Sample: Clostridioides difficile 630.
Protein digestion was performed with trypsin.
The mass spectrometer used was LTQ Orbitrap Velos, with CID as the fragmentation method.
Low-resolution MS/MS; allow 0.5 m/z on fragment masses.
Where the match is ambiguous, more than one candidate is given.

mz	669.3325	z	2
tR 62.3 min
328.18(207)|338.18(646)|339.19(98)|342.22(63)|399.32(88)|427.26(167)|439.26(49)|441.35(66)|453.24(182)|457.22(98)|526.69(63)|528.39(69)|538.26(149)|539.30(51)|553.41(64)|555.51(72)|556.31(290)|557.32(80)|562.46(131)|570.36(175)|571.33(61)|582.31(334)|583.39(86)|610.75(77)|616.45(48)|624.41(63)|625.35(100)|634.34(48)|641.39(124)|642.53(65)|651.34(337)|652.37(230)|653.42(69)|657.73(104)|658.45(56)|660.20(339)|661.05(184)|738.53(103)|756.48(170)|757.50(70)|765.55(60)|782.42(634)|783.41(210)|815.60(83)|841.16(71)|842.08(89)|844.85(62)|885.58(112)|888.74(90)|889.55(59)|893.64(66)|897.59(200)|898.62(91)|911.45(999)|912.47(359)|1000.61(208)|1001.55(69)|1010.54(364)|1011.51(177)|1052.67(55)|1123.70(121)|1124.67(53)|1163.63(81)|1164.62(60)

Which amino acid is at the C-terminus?
Arginine, symbol R.

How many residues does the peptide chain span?
11 residues in total.

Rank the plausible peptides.
VDIVELSEDYR
How sure: high, 99%
Next best: none found

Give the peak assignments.
338.18 [y2], 453.24 [y3], 582.31 [y4], 782.42 [y6], 911.45 [y7], 1010.54 [y8], 1123.70 [y9], 562.46 [y9²⁺], 328.18 [b3], 427.26 [b4], 556.31 [b5], 756.48 [b7], 885.58 [b8], 1000.61 [b9], 1163.63 [b10], 538.26 [b5-H2O], 738.53 [b7-H2O], 399.32 [a4], 528.39 [a5], 641.39 [a6], 651.34 [b6-H2O or y5-H2O], 660.20 [p-H2O²⁺], 539.30 [b5-H2O iso1], 557.32 [b5 iso1], 583.39 [y4 iso1], 757.50 [b7 iso1], 783.41 [y6 iso1], 912.47 [y7 iso1], 1001.55 [b9 iso1], 1011.51 [y8 iso1], 1124.67 [y9 iso1], 1164.62 [b10 iso1]

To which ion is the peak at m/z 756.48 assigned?
m/z 756.48 is b7: the first 7 residues (VDIVELS), charge 1+.

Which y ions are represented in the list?
y2, y3, y4, y6, y7, y8 and y9.

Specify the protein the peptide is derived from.
DNA-directed RNA polymerase subunit alpha (rpoA, Q18CI5), residues 9 to 19.